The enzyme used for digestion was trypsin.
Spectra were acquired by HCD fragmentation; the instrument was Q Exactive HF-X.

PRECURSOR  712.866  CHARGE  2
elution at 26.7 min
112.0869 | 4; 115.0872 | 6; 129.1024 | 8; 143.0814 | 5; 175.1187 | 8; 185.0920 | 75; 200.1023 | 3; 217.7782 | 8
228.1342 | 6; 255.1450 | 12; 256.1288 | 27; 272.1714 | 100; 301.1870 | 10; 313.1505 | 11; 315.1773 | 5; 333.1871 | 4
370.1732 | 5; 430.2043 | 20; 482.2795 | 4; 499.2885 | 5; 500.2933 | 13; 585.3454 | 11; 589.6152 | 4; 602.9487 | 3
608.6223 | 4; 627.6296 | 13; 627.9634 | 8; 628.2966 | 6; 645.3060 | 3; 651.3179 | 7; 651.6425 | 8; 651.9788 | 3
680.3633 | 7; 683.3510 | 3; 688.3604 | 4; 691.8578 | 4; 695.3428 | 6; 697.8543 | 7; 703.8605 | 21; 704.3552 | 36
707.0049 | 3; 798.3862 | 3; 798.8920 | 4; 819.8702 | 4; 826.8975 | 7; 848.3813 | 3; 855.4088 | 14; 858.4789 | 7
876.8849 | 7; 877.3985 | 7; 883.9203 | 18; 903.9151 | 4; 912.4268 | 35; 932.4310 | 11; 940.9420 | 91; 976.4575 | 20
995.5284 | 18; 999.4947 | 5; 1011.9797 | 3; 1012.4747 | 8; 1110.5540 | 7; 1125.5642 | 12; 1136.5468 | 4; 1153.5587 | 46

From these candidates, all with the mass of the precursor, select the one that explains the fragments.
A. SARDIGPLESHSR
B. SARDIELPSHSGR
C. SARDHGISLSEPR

Selected: C, SARDHGISLSEPR. The counts of b and y ions that match are 5 for A, 5 for B and 8 for C.

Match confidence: very strong, 99%
Peak labels: imm R-NH3 = 112.0869; y1 = 175.1187; y2-NH3 = 255.1450; y2 = 272.1714; b3 = 315.1773; b4 = 430.2043; y6 = 688.3604; p-H2O 2+ = 703.8605; p-NH3 2+ = 704.3552; y9 = 995.5284; y10 = 1110.5540; a11 = 1125.5642; b11 = 1153.5587